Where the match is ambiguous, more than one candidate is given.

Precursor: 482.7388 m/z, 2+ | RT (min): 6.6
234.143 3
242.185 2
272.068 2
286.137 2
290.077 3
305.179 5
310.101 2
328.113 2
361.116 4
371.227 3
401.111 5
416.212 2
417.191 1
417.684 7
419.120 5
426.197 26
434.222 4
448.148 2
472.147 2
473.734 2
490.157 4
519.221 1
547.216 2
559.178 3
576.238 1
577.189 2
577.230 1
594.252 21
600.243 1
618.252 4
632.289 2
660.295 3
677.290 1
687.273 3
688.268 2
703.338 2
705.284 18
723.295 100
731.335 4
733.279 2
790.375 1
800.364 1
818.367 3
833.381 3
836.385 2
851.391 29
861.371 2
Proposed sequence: LKEC[Carbamidomethyl]EASK
Reliability: near certain
Theoretical neutral mass: 963.4695 Da
Precursor mass error: -6.7 ppm
Matched intensity: 89%
Bond coverage: 7 of 7
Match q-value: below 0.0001
Measured neutral mass: 963.463 Da
Residues whose order the peaks leave open: none
Ions assigned:
m/z 234.14: y2
m/z 242.19: b2
m/z 272.07: internal-EC[Carbamidomethyl]-H2O
m/z 290.08: internal-EC[Carbamidomethyl]
m/z 305.18: y3
m/z 361.12: internal-C[Carbamidomethyl]EA
m/z 371.23: b3
m/z 401.11: internal-EC[Carbamidomethyl]E-H2O
m/z 416.21: y4-H2O
m/z 417.19: y4-NH3
m/z 417.68: y7-NH3++
m/z 419.12: internal-EC[Carbamidomethyl]E
m/z 426.20: y7++
m/z 434.22: y4
m/z 448.15: internal-C[Carbamidomethyl]EAS
m/z 473.73: precursor-H2O++
m/z 490.16: internal-EC[Carbamidomethyl]EA
m/z 547.22: internal-KEC[Carbamidomethyl]E
m/z 576.24: y5-H2O
m/z 577.23: y5-NH3
m/z 594.25: y5
m/z 660.30: b5
m/z 703.34: a6
m/z 705.28: y6-H2O
m/z 723.30: y6
m/z 731.34: b6
m/z 790.38: a7
m/z 818.37: b7
m/z 833.38: y7-H2O
m/z 851.39: y7

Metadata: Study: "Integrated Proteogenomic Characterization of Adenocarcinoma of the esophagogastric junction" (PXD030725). The sample was taken from Homo sapiens. Sample details: material: esophagogastric junction tissue. Proteins were proteolysed with trypsin. Acquired on autoflex.